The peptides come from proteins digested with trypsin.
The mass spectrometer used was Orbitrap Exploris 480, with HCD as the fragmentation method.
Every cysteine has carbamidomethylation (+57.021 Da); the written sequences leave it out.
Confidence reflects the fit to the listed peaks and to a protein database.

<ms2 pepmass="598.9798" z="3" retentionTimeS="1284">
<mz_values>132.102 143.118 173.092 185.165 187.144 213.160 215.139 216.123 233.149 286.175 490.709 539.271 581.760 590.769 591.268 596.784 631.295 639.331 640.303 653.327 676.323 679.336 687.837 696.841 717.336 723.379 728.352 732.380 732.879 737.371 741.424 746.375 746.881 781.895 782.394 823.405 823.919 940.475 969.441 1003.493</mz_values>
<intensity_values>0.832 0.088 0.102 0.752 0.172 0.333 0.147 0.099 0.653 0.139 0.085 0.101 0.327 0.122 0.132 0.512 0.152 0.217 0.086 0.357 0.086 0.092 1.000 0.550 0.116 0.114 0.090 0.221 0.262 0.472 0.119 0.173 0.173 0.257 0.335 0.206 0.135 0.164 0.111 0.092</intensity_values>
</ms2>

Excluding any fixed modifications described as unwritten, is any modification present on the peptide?
No, none to report.

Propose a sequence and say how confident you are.
IVSTQHHHHDLSVATL
Match probability: 99%
Runners-up: none close

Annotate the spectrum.
132.102 [y1], 173.092 [internal AT], 185.165 [a2], 213.160 [b2], 215.139 [y2-H2O], 233.149 [y2], 286.175 [y3-H2O], 539.271 [b9 2+], 596.784 [b10 2+], 653.327 [b11 2+], 687.837 [b12-H2O 2+], 696.841 [b12 2+], 737.371 [b13-H2O 2+], 746.375 [b13 2+], 746.881 [b13 2+ iso1], 781.895 [b14 2+], 782.394 [b14 2+ iso1], 940.475 [b8]

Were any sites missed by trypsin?
No site was missed.